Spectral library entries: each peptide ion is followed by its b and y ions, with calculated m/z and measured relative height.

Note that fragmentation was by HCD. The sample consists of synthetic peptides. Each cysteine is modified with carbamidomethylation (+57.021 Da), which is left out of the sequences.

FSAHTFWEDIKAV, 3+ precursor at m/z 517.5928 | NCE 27
[
#1 118.09: 22 <y(1)>
#2 189.12: 36 <y(2)>
#3 235.11: 27 <b(2)>
#4 273.17: 5 <y(5)^2>
#5 317.22: 73 <y(3)>
#6 337.69: 4 <y(6)^2>
#7 346.16: 6 <b(6)^2>
#8 430.30: 58 <y(4)>
#9 430.73: 22 <y(7)^2>
#10 439.20: 62 <b(7)^2>
#11 443.20: 16 <b(4)>
#12 503.72: 18 <b(8)^2>
#13 544.25: 44 <b(5)>
#14 545.33: 100 <y(5)>
#15 561.24: 14 <b(9)^2>
#16 623.32: 20 <y(10)^2>
#17 658.84: 29 <y(11)^2>
#18 674.37: 98 <y(6)>
#19 691.32: 77 <b(6)>
#20 702.35: 90 <y(12)^2>
#21 717.35: 8 <b(12)^2>
#22 860.45: 32 <y(7)>
#23 877.40: 55 <b(7)>
#24 1006.44: 6 <b(8)>
#25 1108.57: 10 <y(9)>
#26 1121.47: 16 <b(9)>
#27 1234.55: 9 <b(10)>
]

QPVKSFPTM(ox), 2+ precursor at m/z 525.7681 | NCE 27
[
#1 166.05: 100 <y(1)>
#2 267.10: 29 <y(2)>
#3 325.19: 2 <b(3)>
#4 364.15: 94 <y(3)>
#5 461.74: 4 <y(8)^2>
#6 511.22: 12 <y(4)>
#7 598.25: 2 <y(5)>
#8 726.35: 19 <y(6)>
#9 825.42: 15 <y(7)>
#10 885.48: 4 <b(8)>
#11 922.47: 3 <y(8)>
]

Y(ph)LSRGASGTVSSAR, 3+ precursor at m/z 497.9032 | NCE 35
[
#1 175.12: 13 <y(1)>
#2 246.16: 5 <y(2)>
#3 333.19: 17 <y(3)>
#4 357.12: 2 <b(2)>
#5 420.22: 100 <y(4)>
#6 519.29: 32 <y(5)>
#7 568.29: 15 <y(12)^2>
#8 600.25: 5 <b(4)>
#9 620.34: 6 <y(6)>
#10 624.84: 2 <y(13)^2>
#11 657.28: 8 <b(5)>
#12 677.36: 6 <y(7)>
#13 728.31: 15 <b(6)>
#14 764.39: 4 <y(8)>
#15 815.34: 5 <b(7)>
#16 872.37: 10 <b(8)>
#17 973.41: 2 <b(9)>
]